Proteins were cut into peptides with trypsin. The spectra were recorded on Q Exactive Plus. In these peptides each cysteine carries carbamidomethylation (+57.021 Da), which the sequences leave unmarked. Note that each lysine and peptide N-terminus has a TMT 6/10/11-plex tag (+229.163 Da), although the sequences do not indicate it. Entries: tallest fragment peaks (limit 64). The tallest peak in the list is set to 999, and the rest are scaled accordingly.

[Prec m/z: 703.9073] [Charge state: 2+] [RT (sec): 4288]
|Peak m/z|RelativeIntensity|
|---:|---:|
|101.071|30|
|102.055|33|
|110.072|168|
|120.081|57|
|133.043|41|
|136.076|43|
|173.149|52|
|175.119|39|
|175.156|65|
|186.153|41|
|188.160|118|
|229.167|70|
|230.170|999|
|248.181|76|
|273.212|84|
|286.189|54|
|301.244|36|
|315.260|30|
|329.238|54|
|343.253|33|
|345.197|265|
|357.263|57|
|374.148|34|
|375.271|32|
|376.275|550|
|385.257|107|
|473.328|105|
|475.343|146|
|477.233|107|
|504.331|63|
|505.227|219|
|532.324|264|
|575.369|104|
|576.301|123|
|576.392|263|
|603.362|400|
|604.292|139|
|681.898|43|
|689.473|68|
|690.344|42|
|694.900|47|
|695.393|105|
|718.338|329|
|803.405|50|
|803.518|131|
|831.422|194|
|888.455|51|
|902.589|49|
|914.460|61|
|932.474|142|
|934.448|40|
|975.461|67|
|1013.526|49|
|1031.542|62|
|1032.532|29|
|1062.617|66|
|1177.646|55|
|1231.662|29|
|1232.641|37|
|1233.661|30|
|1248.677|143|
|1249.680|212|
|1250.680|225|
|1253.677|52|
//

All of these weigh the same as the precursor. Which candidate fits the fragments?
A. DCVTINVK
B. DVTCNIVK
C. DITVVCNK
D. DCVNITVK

DCVNITVK, labeled D.

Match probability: 99%
Assigned peaks: 376.275 is y1, 475.343 is y2, 576.392 is y3, 689.473 is y4, 803.518 is y5, 902.589 is y6, 1062.617 is y7, 345.197 is b1, 505.227 is b2, 604.292 is b3, 718.338 is b4, 831.422 is b5, 932.474 is b6, 1031.542 is b7, 914.460 is b6-H2O, 1013.526 is b7-H2O, 477.233 is a2, 576.301 is a3, 690.344 is a4, 694.900 is precursor-H2O++, 695.393 is precursor-NH3++, 374.148 is int CVN, 133.043 is imm C(cam), 230.170 is tag ion